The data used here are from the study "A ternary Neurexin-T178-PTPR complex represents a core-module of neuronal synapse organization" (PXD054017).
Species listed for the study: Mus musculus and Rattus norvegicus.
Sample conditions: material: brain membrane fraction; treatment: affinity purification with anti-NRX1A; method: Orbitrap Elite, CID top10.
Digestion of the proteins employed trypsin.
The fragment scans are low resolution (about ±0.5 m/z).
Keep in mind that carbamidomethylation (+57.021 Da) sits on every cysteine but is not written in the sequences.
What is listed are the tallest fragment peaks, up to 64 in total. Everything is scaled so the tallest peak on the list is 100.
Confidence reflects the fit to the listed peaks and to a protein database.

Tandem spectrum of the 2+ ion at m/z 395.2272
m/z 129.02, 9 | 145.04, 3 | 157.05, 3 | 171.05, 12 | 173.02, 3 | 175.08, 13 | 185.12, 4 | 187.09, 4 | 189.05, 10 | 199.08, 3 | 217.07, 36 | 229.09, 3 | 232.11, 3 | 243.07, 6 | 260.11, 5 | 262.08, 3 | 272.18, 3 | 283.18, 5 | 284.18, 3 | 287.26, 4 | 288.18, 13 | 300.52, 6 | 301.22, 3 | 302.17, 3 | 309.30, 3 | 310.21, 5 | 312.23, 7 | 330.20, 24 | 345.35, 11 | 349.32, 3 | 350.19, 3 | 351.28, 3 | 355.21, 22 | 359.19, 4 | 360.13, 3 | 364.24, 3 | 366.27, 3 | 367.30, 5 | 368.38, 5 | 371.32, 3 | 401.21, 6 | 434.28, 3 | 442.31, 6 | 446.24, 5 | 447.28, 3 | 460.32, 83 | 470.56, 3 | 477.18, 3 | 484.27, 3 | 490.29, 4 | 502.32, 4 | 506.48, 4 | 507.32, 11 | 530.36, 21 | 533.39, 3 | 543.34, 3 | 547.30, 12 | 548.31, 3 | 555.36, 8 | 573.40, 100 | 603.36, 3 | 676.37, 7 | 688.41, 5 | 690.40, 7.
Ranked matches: {"TDLATLR": 0.99}
Error: +0.8 ppm; Matched intensity: 55%; Bonds covered: 6 of 6; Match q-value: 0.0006
Peak labels:
  175.08 y1+
  189.05 a2+
  199.08 b2-H2O+
  217.07 b2+
  288.18 y2+
  312.23 b3-H2O+
  330.20 b3+
  401.21 b4+
  442.31 y4-H2O+
  460.32 y4+
  484.27 b5-H2O+
  502.32 b5+
  555.36 y5-H2O+
  573.40 y5+
  688.41 y6+